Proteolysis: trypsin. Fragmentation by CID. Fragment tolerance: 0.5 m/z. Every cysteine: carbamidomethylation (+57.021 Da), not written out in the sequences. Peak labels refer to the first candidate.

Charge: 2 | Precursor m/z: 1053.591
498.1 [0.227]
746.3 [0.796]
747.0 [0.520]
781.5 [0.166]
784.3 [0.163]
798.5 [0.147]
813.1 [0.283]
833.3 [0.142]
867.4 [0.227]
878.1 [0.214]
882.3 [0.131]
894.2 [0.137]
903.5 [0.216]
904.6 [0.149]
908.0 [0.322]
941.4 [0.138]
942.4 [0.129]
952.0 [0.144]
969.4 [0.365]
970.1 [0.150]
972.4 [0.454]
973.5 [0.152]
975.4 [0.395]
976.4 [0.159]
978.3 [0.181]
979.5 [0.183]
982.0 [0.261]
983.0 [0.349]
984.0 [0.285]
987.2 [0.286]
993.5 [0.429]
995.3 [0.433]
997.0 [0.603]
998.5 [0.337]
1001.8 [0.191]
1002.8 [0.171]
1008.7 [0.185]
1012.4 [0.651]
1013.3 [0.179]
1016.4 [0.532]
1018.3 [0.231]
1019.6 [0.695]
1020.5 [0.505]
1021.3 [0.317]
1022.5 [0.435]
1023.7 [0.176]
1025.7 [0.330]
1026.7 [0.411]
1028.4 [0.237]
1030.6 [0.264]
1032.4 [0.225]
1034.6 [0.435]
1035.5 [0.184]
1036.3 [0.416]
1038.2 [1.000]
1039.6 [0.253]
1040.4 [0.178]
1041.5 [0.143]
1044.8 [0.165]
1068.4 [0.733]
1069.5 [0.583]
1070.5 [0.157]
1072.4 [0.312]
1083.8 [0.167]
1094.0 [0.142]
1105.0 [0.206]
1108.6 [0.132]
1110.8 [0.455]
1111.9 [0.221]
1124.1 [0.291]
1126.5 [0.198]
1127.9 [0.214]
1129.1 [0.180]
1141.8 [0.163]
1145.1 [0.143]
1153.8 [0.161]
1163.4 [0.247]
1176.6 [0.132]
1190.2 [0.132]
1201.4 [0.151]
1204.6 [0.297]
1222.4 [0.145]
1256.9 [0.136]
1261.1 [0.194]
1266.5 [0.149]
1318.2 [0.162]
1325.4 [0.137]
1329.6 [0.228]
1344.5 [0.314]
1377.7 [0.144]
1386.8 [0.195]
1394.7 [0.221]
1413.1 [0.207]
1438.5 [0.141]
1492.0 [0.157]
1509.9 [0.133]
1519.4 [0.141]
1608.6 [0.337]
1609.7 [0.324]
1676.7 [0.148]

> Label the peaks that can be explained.
941.4 -> y(8)+, 1038.2 -> y(9)+, 1325.4 -> y(12)+, 1438.5 -> y(13)+, 1608.6 -> y(15)+, 997.0 -> y(18)++, 498.1 -> b(4)+, 882.3 -> b(8)+, 1068.4 -> b(10)+, 1069.5 -> b(10)+ isotope, 1609.7 -> y(15)+ isotope

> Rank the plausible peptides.
LRLDVAITGEPPPTATWLR
Match confidence: secure, 99%

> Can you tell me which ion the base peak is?
You are looking at y(9)+ at m/z 1038.2, which corresponds to the last 9 residues (PPPTATWLR), charge 1+.

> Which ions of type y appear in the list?
y8, y9, y12, y13, y15 and y18.

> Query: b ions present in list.
b4, b8 and b10.